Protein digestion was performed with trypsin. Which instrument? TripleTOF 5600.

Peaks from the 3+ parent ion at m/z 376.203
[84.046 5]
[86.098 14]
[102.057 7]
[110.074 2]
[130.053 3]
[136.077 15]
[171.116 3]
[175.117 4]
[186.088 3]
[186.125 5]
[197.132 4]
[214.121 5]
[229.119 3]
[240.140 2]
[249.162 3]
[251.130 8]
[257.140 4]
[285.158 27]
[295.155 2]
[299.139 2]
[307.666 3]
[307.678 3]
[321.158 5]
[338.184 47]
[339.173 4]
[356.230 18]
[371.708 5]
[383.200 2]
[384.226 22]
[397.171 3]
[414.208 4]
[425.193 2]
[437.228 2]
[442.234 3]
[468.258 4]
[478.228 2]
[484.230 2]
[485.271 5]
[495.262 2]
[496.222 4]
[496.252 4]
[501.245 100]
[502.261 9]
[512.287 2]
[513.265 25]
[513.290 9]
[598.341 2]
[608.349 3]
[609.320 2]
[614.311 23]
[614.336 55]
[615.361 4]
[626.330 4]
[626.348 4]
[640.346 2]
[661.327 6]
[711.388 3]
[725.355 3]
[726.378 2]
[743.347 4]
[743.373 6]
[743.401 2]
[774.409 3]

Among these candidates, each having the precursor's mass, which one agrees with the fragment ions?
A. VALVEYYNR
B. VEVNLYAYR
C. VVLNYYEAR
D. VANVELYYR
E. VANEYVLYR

VANVELYYR, labeled D.

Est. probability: 99%
Assigned peaks: 84.05: imm. E-H2O, 86.10: imm. L/I, 136.08: imm. Y, 171.12: b2, 175.12: y1, 186.09: int AN, 186.13: int NV-CO, 214.12: int NV, 229.12: int VE, 251.13: y3^2, 285.16: b3, 307.67: y4^2, 321.16: y2-NH3, 338.18: y2, 356.23: a4, 384.23: b4, 485.27: a5, 495.26: b5-H2O, 501.25: y3, 513.27: b5, 608.35: b6-H2O, 609.32: b6-NH3, 614.34: y4, 626.35: b6, 725.36: y5-H2O, 743.37: y5